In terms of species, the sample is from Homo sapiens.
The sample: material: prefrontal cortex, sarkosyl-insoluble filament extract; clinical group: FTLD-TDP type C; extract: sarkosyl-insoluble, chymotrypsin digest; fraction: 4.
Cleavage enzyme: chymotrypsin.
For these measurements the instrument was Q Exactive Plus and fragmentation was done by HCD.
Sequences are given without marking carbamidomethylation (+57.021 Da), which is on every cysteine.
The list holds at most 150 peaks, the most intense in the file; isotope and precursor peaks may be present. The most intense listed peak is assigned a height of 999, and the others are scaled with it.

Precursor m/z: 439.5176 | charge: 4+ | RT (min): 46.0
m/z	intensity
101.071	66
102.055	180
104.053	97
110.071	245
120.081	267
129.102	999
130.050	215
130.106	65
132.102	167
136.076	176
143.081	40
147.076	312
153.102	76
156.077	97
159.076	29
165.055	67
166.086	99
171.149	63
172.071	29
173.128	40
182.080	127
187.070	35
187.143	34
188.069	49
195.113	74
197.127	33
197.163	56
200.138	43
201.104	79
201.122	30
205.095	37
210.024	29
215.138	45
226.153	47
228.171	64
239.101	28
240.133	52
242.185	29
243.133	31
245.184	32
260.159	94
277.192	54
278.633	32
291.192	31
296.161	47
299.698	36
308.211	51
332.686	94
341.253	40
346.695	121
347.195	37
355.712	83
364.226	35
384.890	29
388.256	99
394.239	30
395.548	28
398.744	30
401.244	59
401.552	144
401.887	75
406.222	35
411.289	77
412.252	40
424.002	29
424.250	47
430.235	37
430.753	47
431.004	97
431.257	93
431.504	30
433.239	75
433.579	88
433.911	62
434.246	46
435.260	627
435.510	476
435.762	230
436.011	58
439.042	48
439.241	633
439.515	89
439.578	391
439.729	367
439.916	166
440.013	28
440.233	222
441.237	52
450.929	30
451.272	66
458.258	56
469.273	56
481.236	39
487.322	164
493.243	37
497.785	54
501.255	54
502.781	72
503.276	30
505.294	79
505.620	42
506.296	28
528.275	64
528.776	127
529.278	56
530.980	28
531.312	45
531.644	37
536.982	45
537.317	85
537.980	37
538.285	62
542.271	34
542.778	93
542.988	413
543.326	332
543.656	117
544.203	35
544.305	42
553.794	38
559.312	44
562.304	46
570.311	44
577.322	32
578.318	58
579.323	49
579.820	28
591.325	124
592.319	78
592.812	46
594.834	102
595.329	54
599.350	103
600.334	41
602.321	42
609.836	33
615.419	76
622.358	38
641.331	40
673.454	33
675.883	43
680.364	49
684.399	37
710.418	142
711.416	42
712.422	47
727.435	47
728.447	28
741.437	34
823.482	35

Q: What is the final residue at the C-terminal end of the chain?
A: It is glutamine (Q).

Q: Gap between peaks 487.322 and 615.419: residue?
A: A gap of 128.097 fits lysine (K), residue mass 128.095.

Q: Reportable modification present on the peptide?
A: No.

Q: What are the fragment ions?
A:
147.08: y1
260.16: y2
388.26: y3
487.32: y4
615.42: y5
308.21: y5²⁺
401.24: y7²⁺
458.26: y8²⁺
505.29: y13³⁺
542.99: y14³⁺
242.19: b2
200.14: b5³⁺
727.44: b6
364.23: b6²⁺
684.40: b12²⁺
130.05: y1-NH3
243.13: y2-NH3
299.70: y5-NH3²⁺
291.19: b5-NH3²⁺
710.42: b6-NH3
355.71: b6-NH3²⁺
412.25: b7-NH3²⁺
469.27: b8-NH3²⁺
497.79: b9-NH3²⁺
562.30: b10-NH3²⁺
675.88: b12-NH3²⁺
435.26: precursor-NH3⁴⁺
439.52: precursor⁴⁺
341.25: internal VKL
101.07: immonium Q
102.06: immonium E
435.51: precursor-NH3⁴⁺ iso1
435.76: precursor-NH3⁴⁺ iso2
436.01: precursor-NH3⁴⁺ iso3
543.33: y14³⁺ iso1
543.66: y14³⁺ iso2
711.42: b6-NH3 iso1

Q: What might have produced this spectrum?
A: KIRTVEINGEKVKLQ (confidence 99%)

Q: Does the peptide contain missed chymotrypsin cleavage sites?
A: Yes: after L14 (1 in all).

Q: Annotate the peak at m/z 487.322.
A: That peak, m/z 487.322, is y4: the last 4 residues (VKLQ), charge 1+.

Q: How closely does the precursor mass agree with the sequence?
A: -0.1 ppm, based on a calculated m/z of 439.5176.

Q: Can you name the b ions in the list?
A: b2, b5, b6 and b12.